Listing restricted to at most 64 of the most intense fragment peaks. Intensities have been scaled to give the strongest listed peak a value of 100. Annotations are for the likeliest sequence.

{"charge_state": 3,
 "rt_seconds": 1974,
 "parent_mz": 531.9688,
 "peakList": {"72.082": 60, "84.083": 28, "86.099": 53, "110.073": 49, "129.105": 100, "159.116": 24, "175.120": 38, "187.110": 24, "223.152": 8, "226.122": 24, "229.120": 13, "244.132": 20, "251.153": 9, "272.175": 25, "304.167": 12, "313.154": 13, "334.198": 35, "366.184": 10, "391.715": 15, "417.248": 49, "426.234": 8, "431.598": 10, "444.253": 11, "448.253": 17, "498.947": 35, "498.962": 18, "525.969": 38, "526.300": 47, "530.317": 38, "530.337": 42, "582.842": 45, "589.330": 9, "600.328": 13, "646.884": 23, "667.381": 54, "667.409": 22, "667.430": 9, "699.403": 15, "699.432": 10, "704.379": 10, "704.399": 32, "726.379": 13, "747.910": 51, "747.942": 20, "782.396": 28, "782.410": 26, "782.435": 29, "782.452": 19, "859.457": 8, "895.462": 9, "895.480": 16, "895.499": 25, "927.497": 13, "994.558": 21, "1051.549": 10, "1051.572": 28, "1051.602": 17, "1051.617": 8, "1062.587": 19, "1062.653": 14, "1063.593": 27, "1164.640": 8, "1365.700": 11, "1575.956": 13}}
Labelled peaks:
* 175.120 = y1
* 304.167 = y2
* 417.248 = y3
* 530.337 = y4
* 667.381 = y5
* 334.198 = y5++
* 782.410 = y6
* 391.715 = y6++
* 895.499 = y7
* 448.253 = y7++
* 994.558 = y8
* 1051.602 = y9
* 526.300 = y9++
* 582.842 = y10++
* 646.884 = y11++
* 704.399 = y12++
* 747.910 = y13++
* 498.947 = y13+++
* 187.110 = b2
* 600.328 = b6
* 699.403 = b7
* 927.497 = b9
* 589.330 = b11++
* 525.969 = p-H2O+++
* 229.120 = internal-ID
* 72.082 = imm(V)
* 86.099 = imm(L/I)
* 110.073 = imm(H)
Proposed peptide: VSDKLGVIDHLLER (near certain)
Molecular formula: C70H120N20O22 | Calculated mass: 1592.8886 Da | Intensity explained: 56% | Taxon: Streptomyces globisporus | Measured neutral mass: 1592.885 Da

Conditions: The sample was prepared from Streptomyces globisporus. The sample: material: mycelium; setting: rhizosphere isolate of wild medicinal plants; medium: ISP-4 broth; time: 3 days growth; extract: intracellular proteins, tryptic digest. The proteins were cleaved with trypsin. Mass spectrometer used: TripleTOF 5600.